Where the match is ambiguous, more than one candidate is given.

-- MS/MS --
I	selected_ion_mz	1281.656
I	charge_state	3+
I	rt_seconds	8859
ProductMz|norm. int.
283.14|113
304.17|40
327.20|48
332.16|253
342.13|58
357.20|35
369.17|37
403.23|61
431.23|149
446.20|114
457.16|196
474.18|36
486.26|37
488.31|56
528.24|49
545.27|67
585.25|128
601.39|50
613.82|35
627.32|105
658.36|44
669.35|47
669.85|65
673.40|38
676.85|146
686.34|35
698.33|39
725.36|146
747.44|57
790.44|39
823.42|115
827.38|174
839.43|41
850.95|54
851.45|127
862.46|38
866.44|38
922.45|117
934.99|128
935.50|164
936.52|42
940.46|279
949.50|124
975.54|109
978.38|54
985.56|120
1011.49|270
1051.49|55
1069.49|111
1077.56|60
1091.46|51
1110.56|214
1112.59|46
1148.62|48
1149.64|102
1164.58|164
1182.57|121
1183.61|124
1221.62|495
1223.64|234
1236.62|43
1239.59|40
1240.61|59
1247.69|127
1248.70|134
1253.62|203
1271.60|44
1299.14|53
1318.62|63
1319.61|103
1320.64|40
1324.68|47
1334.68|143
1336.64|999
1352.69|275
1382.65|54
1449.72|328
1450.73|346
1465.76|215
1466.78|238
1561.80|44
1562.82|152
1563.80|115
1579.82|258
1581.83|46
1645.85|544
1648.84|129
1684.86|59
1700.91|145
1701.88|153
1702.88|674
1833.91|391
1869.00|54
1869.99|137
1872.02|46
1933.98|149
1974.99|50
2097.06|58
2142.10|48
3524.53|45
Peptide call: ELPDEDKIELAVINPAYVMGPVIN[Deamidated]GSQC[Carbamidomethyl]TSLEIVK
Estimated confidence: secure
Runners-up: none
Modified residues: deamidation on N24 and carbamidomethylation on C28; Calculated mass: 3841.9369 Da; Intensity explained: 65%; Backbone bonds with an ion: 19 of 34; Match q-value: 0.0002; Observed mass: 3841.946 Da; Order taken from the database: E1-K7, P15-V18, P21-V22, C28-S30, E32-K35
Explained peaks: 283.14 [int NPA] | 327.20 [int VIN] | 332.16 [int PAY] | 342.13 [int PDE] | 431.23 [int PAYV] | 446.20 [int NPAY] | 457.16 [int PDED] | 488.31 [y4] | 585.25 [int PDEDK] | 601.39 [y5] | 627.32 [b11(2+)] | 676.85 [b12(2+)] | 698.33 [int PDEDKI] | 725.36 [y13(2+)] | 823.42 [y15(2+)] | 827.38 [b7] | 922.45 [b8-H2O] | 940.46 [b8] | 949.50 [y8] | 1051.49 [b9-H2O] | 1069.49 [b9] | 1077.56 [y9] | 1164.58 [y10] | 1182.57 [b10] | 1221.62 [y11] | 1236.62 [b11-NH3] | 1253.62 [b11] | 1318.62 [y12-H2O] | 1319.61 [y12-NH3] | 1334.68 [b12-H2O] | 1336.64 [y12] | 1352.69 [b12] | 1449.72 [y13] | 1450.73 [y13+i] | 1465.76 [b13] | 1466.78 [b13+i] | 1561.80 [b14-H2O] | 1562.82 [b14-NH3] | 1579.82 [b14] | 1645.85 [y15] | 1684.86 [y16-H2O] | 1702.88 [y16] | 1833.91 [y17]

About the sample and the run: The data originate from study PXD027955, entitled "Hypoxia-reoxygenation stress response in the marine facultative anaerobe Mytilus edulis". The sample was obtained from Mytilus edulis. Enzyme: trypsin. The spectra were recorded on Q Exactive.